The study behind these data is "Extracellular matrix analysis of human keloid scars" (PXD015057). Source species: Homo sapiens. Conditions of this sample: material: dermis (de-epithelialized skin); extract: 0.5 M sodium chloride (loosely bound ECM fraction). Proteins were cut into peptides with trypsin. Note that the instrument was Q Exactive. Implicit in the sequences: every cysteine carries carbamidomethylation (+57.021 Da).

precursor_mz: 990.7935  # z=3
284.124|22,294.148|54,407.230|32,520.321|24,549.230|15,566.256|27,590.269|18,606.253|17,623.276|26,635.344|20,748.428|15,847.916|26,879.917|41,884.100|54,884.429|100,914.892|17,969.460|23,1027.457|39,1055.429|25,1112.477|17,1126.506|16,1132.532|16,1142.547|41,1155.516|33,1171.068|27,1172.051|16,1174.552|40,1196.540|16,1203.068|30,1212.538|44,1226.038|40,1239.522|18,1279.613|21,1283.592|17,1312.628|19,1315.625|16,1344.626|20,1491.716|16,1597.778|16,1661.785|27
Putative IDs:
- GPEGPQGPP[+15.9949]GHQGPP[+15.9949]GPDECEILDIIM[+15.9949]K (favoured, 65%)
Peak labels: 284.124 -> b3, 294.148 -> y2, 407.230 -> y3, 520.321 -> y4, 549.230 -> b6-NH3, 566.256 -> b6, 590.269 -> PP[+15.9949]GHQG internal, 606.253 -> b7-NH3, 623.276 -> b7, 635.344 -> y5, 748.428 -> y6, 847.916 -> y15-CH4SO++, 879.917 -> y15++, 969.460 -> precursor-CH4SO+++, 1027.457 -> b11, 1055.429 -> b21++, 1142.547 -> y21-CH4SO++, 1155.516 -> b12, 1171.068 -> y22-CH4SO++, 1174.552 -> y21++, 1203.068 -> y22++, 1212.538 -> b13, 1226.038 -> b24++, 1279.613 -> y10, 1315.625 -> y24++, 1491.716 -> y12, 1597.778 -> y14-CH4SO, 1661.785 -> y14